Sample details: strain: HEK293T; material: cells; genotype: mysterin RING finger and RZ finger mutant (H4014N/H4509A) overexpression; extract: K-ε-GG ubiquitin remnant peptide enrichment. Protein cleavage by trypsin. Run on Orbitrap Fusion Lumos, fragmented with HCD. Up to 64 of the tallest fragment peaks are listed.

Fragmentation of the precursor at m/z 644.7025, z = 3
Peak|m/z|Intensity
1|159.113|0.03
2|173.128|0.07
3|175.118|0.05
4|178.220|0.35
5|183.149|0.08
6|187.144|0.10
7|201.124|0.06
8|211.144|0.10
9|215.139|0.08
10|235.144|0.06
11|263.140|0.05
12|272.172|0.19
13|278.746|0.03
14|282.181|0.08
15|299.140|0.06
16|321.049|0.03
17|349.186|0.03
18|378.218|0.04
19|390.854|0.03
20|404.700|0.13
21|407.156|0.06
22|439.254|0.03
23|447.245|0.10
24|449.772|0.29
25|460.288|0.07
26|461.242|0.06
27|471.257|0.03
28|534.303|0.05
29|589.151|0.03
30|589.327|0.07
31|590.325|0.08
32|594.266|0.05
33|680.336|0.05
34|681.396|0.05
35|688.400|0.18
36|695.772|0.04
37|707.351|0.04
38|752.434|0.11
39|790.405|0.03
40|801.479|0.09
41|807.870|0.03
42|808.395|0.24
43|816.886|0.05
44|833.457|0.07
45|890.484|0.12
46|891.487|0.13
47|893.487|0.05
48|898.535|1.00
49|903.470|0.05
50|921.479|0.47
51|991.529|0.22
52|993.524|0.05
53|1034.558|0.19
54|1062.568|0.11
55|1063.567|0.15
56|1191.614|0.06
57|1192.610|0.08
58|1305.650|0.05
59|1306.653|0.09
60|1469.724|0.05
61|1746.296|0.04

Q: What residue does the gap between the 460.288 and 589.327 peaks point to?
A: The observed gap, 129.039, agrees with the residue mass of glutamate (E), 129.043.

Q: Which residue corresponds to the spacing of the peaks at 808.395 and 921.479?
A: The gap equals 113.084 and corresponds to leucine or isoleucine (L/I), which has a residue mass of 113.084.

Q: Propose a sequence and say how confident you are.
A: {"TLAEHQQLIPLVEK[GG]AK": "85%", "TLAEHQQLIPLVEKAK[GG]": "15%"}

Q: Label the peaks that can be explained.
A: y7 at 898.535; b8 at 921.479; y7 2+ at 449.772; b7 at 808.395; b9 at 1034.558; y5 at 688.400; b7 2+ at 404.700; int(PLVEK[GG]A) at 752.434; int(IP) at 211.144; a2 at 187.144; y6 at 801.479; b2 at 215.139; int(IP-CO) at 183.149; y4 at 589.327; y3 at 460.288; b8 2+ at 461.242; y2-NH3 at 201.124; b15 2+ at 893.487; int(PLVEK[GG]) at 681.396; b8-H2O at 903.470; b6 at 680.336; int(PLVE) at 439.254; int(VEK[GG]) at 471.257